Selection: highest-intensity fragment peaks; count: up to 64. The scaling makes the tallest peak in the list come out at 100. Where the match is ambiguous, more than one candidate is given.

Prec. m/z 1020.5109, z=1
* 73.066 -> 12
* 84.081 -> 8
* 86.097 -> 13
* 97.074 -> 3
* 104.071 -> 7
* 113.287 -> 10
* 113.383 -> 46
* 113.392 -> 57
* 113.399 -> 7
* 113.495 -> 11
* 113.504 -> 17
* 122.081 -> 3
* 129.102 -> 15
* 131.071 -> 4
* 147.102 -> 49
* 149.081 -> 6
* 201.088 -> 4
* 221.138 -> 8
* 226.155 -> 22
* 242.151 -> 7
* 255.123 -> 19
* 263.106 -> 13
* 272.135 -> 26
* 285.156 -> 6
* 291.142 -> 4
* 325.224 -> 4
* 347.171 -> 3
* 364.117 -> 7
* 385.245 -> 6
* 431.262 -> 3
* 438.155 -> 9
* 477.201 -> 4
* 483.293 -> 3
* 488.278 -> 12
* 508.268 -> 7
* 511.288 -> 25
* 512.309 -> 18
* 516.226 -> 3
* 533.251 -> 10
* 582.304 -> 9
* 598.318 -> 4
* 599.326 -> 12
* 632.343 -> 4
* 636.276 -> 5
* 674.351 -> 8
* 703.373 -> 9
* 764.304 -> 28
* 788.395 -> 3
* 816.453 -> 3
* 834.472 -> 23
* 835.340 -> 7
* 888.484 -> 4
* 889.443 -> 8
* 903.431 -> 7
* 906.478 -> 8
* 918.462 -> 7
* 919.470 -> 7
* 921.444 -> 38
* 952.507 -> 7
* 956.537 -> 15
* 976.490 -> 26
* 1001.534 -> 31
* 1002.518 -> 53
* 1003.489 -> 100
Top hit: RDFNPTATV (strong, 90%)
Modifications: none
Mass error: +0.0 ppm
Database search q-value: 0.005
Protein: Hexokinase-1 (HK1, P19367)
Residues: 53-61
Measured neutral mass: 1019.504 Da
Fragment annotation: 488.278: y(5); 272.135: b(2); 533.251: b(4); 903.431: b(8); 516.226: b(4)-NH3; 1002.518: precursor-H2O; 1003.489: precursor-NH3

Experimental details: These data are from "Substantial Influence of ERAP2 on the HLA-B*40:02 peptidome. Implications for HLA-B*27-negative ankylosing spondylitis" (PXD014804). The sample is from Homo sapiens. Recorded for this sample: strain: HMy2.C1R transfected with HLA-B*40:02; material: B lymphoblastoid cells; extract: HLA class I-bound peptides (W6/32 immunoaffinity, acid elution). The analysis was done without digesting the sample with a protease. Acquisition: HCD on Q Exactive.